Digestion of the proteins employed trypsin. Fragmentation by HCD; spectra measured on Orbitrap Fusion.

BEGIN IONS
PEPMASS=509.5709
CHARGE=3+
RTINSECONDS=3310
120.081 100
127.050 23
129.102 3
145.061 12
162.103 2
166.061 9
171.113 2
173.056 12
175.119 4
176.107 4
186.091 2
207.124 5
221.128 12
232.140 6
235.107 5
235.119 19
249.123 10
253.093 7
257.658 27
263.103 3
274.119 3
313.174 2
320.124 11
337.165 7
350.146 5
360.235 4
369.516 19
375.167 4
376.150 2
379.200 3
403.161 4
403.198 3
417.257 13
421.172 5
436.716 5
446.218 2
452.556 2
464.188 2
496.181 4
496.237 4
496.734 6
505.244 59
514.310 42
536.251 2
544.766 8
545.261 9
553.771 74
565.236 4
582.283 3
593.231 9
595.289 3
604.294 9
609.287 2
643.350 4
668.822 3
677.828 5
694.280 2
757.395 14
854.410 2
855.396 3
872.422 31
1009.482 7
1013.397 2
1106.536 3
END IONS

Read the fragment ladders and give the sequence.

Taking the precursor at m/z 509.5709 with its charge of 3+, we get a neutral mass of 1525.691 Da.

y ions in order from the C-terminus, measured from water plus a proton (19.018):
y1 175.119: +156.101 = R
y2 232.140: +57.021 = G
y3 360.235: +128.095 = K
y4 417.257: +57.022 = G
y5 514.310: +97.053 = P
y6 643.350: +129.040 = E
y7 757.395: +114.045 = N
y8 872.422: +115.027 = D
y9 1009.482: +137.060 = H
y10 1106.536: +97.054 = P
Interval from the last y ion to the full peptide (MH+): 420.16 = unidentified residues

b fragments, read from the N-terminus, starting with one proton (1.007):
b2 173.056: +172.049 = a gap that could be D + G
b3 320.124: +147.068 = F
b4 421.172: +101.048 = T
b ion 1013.397: +592.225 = unidentified residues

These singly charged ions give only part of the sequence: <gap 172.049>FTPHDNEPGKGR.

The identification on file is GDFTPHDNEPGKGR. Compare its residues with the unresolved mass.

172.049 Da is GD, whose residues add up to 172.048.
Calculated mass 1525.691 Da; observed 1525.691 Da.

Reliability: confident
Fragment ions: imm. F at 120.081; a2+ at 145.061; b2+ at 173.056; y1+ at 175.119; int(PH-CO) at 207.124; int(FT-CO) at 221.128; y2+ at 232.140; int(DF-CO) at 235.107; int(PH) at 235.119; int(FT) at 249.123; int(HD) at 253.093; y5++ at 257.658; int(DF) at 263.103; y6-H2O++ at 313.174; b3+ at 320.124; int(PHD) at 350.146; y3+ at 360.235; y7++ at 379.200; b4-H2O+ at 403.161; y11+++ at 403.198; y4+ at 417.257; b4+ at 421.172; y8++ at 436.716; int(PHDN) at 464.188; int(HDNE) at 496.181; y9-H2O++ at 496.237; y9-NH3++ at 496.734; y9++ at 505.244; y5+ at 514.310; y10-H2O++ at 544.766; y10-NH3++ at 545.261; y10++ at 553.771; int(PHDNE) at 593.231; y11-H2O++ at 595.289; y11++ at 604.294; y6+ at 643.350; y12-H2O++ at 668.822; y12++ at 677.828; y7+ at 757.395; y8-H2O+ at 854.410; y8-NH3+ at 855.396; y8+ at 872.422; y9+ at 1009.482; b9+ at 1013.397; y10+ at 1106.536